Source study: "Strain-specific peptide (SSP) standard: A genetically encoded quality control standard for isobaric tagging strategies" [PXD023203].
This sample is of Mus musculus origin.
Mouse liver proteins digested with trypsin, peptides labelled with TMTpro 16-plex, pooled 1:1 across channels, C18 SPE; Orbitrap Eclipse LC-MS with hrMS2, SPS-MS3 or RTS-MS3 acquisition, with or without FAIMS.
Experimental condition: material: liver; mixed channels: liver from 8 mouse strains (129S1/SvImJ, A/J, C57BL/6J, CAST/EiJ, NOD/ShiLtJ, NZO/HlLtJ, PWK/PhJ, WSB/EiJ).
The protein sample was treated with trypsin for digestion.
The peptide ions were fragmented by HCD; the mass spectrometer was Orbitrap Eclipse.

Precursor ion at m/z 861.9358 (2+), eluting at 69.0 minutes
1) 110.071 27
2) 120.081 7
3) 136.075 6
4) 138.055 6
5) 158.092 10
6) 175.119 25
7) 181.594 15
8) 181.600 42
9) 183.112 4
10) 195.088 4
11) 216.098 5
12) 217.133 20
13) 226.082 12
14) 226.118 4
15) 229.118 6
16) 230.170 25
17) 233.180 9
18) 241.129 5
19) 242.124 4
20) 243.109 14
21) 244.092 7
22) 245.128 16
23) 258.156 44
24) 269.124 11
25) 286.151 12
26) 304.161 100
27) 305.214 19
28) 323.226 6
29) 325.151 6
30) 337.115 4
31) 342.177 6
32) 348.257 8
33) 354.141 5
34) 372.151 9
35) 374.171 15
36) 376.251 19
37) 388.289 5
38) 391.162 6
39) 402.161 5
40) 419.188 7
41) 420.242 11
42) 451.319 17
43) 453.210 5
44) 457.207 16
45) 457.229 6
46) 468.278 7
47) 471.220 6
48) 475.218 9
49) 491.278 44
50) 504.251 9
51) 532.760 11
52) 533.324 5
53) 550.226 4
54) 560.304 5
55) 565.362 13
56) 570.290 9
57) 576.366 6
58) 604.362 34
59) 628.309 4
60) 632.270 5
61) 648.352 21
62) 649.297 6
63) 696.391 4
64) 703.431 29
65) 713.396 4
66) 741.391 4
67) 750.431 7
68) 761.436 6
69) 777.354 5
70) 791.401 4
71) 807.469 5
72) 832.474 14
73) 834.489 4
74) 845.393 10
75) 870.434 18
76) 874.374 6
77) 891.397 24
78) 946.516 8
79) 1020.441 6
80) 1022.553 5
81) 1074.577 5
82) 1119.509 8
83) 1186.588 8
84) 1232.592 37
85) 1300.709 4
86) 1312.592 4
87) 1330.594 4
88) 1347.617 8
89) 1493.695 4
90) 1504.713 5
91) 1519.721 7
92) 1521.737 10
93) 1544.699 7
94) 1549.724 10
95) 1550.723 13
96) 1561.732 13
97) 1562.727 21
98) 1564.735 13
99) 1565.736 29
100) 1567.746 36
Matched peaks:
175.119: y_1+ +R
304.161: y_2+ +T(fo)
419.188: y_3+ +D
550.226: y_4+ +M
649.297: y_5+ +V
777.354: y_6+ +Q
891.397: y_7+ +N
1020.441: y_8+ +E
1119.509: y_9+ +V
1232.592: y_10+ +I
1347.617: y_11+ +D
376.251: b_1+ +(tmtpro)-A
491.278: b_2+ +D
604.362: b_3+ +I
703.431: b_4+ +V
832.474: b_5+ +E
946.516: b_6+ +N
1074.577: b_7+ +Q
158.092: y_1-NH3+
286.151: y_2-H2O+
402.161: y_3-NH3+
632.270: y_5-NH3+
874.374: y_7-NH3+
1330.594: y_11-NH3+
348.257: a_1+
576.366: a_3+
342.177: internal NQV
354.141: internal ENQ-H2O
372.151: internal ENQ
457.229: internal DIVE
471.220: internal VENQ
305.214: tag ion
Peptide matches:
1. (tmtpro)-ADIVENQVMDT(fo)R	0.90
Mods: a TMTpro tag on the N-terminus and formylation on T11; Elemental formula: C65[13C]7H120N18[15N]2O26S; Cleavages seen: 11 of 11